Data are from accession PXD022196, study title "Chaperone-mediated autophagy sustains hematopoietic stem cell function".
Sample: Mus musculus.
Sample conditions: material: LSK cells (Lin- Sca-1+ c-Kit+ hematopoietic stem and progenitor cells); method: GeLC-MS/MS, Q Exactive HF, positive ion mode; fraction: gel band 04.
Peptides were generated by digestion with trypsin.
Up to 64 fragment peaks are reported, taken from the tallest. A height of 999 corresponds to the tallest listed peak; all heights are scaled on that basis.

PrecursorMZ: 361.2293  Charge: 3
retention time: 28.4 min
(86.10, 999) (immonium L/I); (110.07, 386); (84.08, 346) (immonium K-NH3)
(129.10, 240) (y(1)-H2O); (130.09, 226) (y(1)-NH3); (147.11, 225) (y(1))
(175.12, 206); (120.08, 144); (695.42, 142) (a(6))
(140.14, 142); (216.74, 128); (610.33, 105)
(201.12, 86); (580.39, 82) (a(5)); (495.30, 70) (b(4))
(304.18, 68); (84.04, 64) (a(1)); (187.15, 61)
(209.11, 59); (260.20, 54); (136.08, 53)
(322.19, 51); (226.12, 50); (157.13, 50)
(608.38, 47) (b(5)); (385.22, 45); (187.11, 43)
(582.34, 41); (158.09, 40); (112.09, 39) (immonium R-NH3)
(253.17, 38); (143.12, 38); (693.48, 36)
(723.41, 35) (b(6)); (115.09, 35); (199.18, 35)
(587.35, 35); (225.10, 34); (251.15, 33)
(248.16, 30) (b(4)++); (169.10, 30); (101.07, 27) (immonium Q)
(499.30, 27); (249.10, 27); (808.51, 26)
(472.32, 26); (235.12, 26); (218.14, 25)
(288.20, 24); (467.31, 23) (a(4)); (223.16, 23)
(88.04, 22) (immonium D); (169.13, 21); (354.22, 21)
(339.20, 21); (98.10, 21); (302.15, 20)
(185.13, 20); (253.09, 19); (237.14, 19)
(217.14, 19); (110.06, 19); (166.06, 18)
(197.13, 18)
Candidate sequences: {"[-17.0265]-QRKVLDIVK": "good, 90%"}
Modified residues: cyclisation to pyroglutamate on the N-terminus
Formula: C49H88N14O13
Calculated mass: 1080.6655 Da
Cleavages seen: 4 of 8
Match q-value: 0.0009